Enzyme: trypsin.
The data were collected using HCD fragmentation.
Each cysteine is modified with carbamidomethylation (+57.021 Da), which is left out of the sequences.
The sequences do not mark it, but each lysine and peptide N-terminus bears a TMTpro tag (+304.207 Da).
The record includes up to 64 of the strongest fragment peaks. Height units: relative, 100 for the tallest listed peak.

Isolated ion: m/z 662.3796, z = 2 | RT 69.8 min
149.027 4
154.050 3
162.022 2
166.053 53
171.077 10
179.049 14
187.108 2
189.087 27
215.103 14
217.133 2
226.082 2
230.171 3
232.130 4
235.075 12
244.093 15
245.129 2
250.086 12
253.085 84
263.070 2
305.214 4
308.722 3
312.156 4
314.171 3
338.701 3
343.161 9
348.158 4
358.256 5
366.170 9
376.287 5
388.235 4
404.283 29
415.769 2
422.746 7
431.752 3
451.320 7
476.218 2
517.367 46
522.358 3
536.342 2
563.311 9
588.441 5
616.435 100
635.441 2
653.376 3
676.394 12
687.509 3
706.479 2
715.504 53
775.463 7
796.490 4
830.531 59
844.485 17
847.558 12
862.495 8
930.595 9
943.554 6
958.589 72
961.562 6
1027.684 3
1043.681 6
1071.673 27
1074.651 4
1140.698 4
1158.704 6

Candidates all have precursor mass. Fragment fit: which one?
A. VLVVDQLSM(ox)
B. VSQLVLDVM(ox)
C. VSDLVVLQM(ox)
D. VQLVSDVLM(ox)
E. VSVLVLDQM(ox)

A, sequence VLVVDQLSM(ox).

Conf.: 99%
Peak annotations: [(616.435, "b3"), (253.085, "y2"), (958.589, "b6"), (830.531, "b5"), (166.053, "y1"), (715.504, "b4"), (517.367, "b2"), (404.283, "b1"), (189.087, "y2-CH4SO"), (1071.673, "b7"), (244.093, "int. DQ"), (215.103, "int. VD"), (235.075, "y2-H2O"), (343.161, "int. VDQ"), (930.595, "a6"), (366.170, "y3"), (1158.704, "b8"), (1043.681, "a7"), (376.287, "a1"), (588.441, "a3"), (348.158, "y3-H2O"), (1140.698, "b8-H2O"), (305.214, "whole tag"), (314.171, "int. VVD"), (687.509, "a4"), (653.376, "precursor-H2O²⁺"), (187.108, "int. VD-CO"), (476.218, "y4-H2O")]